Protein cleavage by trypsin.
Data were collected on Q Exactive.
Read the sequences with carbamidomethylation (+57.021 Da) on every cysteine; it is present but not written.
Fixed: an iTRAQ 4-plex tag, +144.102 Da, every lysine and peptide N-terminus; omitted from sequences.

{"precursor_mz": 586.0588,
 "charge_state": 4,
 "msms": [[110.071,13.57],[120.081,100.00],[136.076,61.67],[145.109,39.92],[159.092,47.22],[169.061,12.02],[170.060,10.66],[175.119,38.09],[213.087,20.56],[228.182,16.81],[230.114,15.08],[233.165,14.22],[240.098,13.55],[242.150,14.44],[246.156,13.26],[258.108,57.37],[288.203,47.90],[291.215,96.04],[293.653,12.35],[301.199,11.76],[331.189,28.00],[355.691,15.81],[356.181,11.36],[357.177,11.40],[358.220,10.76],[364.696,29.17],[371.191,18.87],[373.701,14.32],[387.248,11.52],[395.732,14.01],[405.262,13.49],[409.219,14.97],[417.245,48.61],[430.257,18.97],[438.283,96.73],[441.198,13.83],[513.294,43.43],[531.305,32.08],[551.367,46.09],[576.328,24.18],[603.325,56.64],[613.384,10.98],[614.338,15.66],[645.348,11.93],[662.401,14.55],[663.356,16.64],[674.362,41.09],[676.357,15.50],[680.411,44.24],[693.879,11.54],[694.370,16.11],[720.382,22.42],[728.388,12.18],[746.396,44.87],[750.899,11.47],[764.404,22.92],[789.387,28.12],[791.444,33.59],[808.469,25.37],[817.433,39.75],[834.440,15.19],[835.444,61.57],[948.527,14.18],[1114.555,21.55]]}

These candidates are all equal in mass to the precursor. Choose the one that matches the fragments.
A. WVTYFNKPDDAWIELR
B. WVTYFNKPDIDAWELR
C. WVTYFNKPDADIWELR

B, sequence WVTYFNKPDIDAWELR. b and y ions matched: 12 for A, 16 for B and 13 for C.

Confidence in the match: firm
Ion assignments:
m/z 120.081: imm(F)
m/z 136.076: imm(Y)
m/z 145.109: cleaved tag
m/z 159.092: imm(W)
m/z 175.119: y1
m/z 213.087: int. PD
m/z 288.203: y2
m/z 293.653: y4-NH3(2+)
m/z 331.189: b1
m/z 387.248: int. NK
m/z 417.245: y3
m/z 430.257: b2
m/z 441.198: int. PDID
m/z 513.294: b3-H2O
m/z 531.305: b3
m/z 603.325: y4
m/z 614.338: b7(2+)
m/z 674.362: y5
m/z 676.357: b4-H2O
m/z 693.879: y10(2+)
m/z 694.370: b4
m/z 720.382: b9(2+)
m/z 750.899: y11(2+)
m/z 789.387: y6
m/z 834.440: b11(2+)
m/z 1114.555: y9